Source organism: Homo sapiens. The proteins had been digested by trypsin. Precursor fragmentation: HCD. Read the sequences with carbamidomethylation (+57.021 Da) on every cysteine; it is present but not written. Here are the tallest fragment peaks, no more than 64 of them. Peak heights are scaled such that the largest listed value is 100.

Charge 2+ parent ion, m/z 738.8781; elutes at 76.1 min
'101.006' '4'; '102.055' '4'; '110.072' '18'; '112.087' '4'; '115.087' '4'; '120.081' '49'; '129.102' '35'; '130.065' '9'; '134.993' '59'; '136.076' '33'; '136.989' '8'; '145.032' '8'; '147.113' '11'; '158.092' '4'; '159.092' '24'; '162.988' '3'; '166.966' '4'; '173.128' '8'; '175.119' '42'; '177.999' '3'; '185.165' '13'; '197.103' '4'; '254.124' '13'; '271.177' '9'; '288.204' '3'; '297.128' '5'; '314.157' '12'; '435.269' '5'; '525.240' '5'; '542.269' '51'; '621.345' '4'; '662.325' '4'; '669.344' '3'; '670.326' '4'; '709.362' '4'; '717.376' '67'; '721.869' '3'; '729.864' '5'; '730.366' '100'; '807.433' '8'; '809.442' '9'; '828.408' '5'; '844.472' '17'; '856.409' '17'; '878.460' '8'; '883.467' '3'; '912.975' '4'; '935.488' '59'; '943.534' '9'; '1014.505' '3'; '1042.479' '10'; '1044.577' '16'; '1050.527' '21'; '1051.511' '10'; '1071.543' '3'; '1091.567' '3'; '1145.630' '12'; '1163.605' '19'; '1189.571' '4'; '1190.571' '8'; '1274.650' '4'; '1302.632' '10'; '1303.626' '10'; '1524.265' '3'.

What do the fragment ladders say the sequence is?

The neutral mass calculated from the precursor m/z 738.8781 and charge 2+ is 1475.742 Da.

y series, reading in from the C-terminus, initial value water plus a proton (19.018):
y1 175.119: +156.101 = R
y2 288.204: +113.085 = L/I
y3 435.269: +147.065 = F
y4 621.345: +186.076 = W
y5 807.433: +186.088 = W
y6 878.460: +71.027 = A
y7 935.488: +57.028 = G
y8 1050.527: +115.039 = D
y9 1163.605: +113.078 = L/I
Final y -> MH+: 313.14 = a gap (residues unknown)

b ions read from the N-terminal end; the starting point is a proton (1.007):
b ion 314.157: +313.150 = a gap (residues unknown)
b ion 542.269: +228.112 = a gap consistent with D + L/I, or E + V, or M + P
b ion 670.326: +128.057 = a gap consistent with Q, or A + G
b ion 856.409: +186.083 = W
b ion 1042.479: +186.070 = W
b ion 1302.632: +260.153 = a gap consistent with F + L/I
Beyond the last b ion, up to the whole peptide (MH+, less water): 156.11 = R

So far the sequence reads [gap 313.150]LDGAWWFLR, with masses in place of the unread parts. Mass does not tell L from I, so L stands for either.

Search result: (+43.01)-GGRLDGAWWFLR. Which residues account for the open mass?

313.150 = (+43.01)-GGR (calculated 313.150)
The whole peptide comes to 1475.742 Da, against 1475.742 measured.

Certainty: 0.99
Peak identities:
p-NH3++	730.366
y7	935.488
b5	542.269
imm. F	120.081
y1	175.119
imm. W	159.092
y8	1050.527
y9	1163.605
b8	856.409
b3	314.157
b9	1042.479
b11 isotope	1303.626
b11	1302.632
y2-NH3	271.177
y5	807.433
y6	878.460
y3	435.269
b5-NH3	525.240
a8	828.408
b3-NH3	297.128
p-H2O++	729.864
b10	1189.571
y1-NH3	158.092
a11	1274.650
y4	621.345
imm. R-NH3	112.087
b7	670.326
y2	288.204